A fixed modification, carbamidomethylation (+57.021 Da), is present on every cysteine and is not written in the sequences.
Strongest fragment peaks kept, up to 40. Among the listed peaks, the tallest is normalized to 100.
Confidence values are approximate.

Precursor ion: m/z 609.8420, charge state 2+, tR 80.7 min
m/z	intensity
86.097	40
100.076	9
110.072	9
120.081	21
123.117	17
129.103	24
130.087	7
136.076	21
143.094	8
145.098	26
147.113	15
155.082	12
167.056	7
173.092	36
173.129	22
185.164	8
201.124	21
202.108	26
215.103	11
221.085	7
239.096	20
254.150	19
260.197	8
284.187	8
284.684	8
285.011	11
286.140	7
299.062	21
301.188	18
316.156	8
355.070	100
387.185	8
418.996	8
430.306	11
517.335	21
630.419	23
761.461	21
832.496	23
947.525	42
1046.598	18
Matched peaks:
y9: 947.525
imm. L/I: 86.097
b2: 173.092
a2: 145.098
y1-H2O: 129.103
y8: 832.496
y6: 630.419
int. TV-CO: 173.129
y5: 517.335
y7: 761.461
int. TV: 201.124
b3-H2O: 254.150
y10: 1046.598
y1: 147.113
b2-H2O: 155.082
y4: 430.306
int. VD: 215.103
b4: 387.185
y2: 260.197
y1-NH3: 130.087
int. VDA: 286.140
Best hit: ATVDAMISGLLK (prob. 99%)
PTMs: none | Calculated mass: 1217.6690 Da | Precursor mass error: +0.4 ppm | Explained intensity: 55% | Source protein: Uncharacterized protein (Esi_0245_0008, D7FT52) | Location: 126-137 | Organism: Ectocarpus siliculosus | Measured neutral mass: 1217.669 Da | Residues the ladder does not order: A1-T2, G9-L10

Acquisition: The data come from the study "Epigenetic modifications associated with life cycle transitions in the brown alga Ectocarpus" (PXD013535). The specimen is from Ectocarpus siliculosus. Sample conditions: strain: Ec32; material: histones from isolated nuclei; extract: acid-extracted histones, SDS-PAGE gel band, protease digest. The sample was digested using trypsin. Tandem mass spectra were obtained on Q Exactive HF-X by means of HCD fragmentation.